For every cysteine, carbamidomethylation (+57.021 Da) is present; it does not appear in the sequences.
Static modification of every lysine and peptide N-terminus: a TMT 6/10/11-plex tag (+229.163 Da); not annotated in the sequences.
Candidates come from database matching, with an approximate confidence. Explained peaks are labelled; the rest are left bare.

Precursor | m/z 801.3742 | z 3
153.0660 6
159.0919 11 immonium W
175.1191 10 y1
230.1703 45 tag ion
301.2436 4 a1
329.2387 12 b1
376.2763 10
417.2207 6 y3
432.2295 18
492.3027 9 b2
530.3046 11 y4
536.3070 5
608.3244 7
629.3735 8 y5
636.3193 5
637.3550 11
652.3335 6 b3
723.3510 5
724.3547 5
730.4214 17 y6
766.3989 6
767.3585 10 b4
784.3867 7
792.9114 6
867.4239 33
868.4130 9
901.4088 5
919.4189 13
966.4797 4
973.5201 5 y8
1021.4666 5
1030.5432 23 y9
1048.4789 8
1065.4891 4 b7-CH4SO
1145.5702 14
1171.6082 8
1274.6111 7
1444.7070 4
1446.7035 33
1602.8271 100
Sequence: VYCDM[Oxidation]NTENGGWTVIQNR
Confidence: high
Calculated monoisotopic mass: 2401.0994 Da | Error: +0.6 ppm | Explained intensity: 35% | Cleavages seen: 11 of 17 | Measured neutral mass: 2401.101 Da | Residues whose order the peaks leave open: M5-N9, G11-W12, Q16-N17

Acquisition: Origin (species): Homo sapiens. The sample: material: esophageal biopsy; multiplexed: Barrett's esophagus, paired adjacent normal and non-Barrett's control biopsies. enzyme=trypsin. Analysis was carried out on Q Exactive HF-X. Fragment m/z values are singly charged equivalents where a charge could be assigned, and as recorded otherwise.